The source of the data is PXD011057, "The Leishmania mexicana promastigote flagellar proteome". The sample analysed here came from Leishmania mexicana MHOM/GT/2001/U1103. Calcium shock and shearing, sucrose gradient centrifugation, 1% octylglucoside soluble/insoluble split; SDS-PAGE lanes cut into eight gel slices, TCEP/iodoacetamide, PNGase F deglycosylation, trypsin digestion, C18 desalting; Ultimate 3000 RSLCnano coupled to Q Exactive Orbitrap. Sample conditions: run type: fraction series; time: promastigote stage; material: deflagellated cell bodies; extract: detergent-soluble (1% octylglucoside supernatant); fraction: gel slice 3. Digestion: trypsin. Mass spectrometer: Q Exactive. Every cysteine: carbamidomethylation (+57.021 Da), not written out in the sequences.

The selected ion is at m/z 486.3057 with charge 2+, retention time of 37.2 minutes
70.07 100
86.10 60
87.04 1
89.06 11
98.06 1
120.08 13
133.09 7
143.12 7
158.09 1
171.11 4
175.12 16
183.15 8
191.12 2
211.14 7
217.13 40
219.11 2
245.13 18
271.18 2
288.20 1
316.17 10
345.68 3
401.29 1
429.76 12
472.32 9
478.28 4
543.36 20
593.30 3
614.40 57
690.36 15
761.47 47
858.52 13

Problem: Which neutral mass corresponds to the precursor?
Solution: The neutral mass is 970.597 Da, from (m/z − 1.00728) × 2.

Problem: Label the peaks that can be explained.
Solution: 175.12 [y1 +R], 288.20 [y2 +L], 401.29 [y3 +L], 472.32 [y4 +A], 543.36 [y5 +A], 614.40 [y6 +A], 761.47 [y7 +F], 858.52 [y8 +P], 429.76 [y8^2+], 211.14 [b2 +IP], 158.09 [y1-17], 271.18 [y2-17], 183.15 [a2], 191.12 [int FA-28], 217.13 [int PF-28], 219.11 [int FA], 245.13 [int PF], 316.17 [int PFA], 70.07 [Imm-P], 86.10 [Imm-L/I], 120.08 [Imm-F]

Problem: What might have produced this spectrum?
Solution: IPFAAALLR
Probability: 99%
Alternatives: none found

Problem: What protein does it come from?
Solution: Choline transporter-like protein (LMXM_36_2210, E9ASZ8), residues 212 to 220.

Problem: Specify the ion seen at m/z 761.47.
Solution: At m/z 761.47 the ion is y7, which denotes the last 7 residues (FAAALLR), charge 1+.

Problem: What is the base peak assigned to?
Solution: The peak at m/z 70.07 is Imm-P: the immonium ion of proline.

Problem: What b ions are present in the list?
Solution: b2.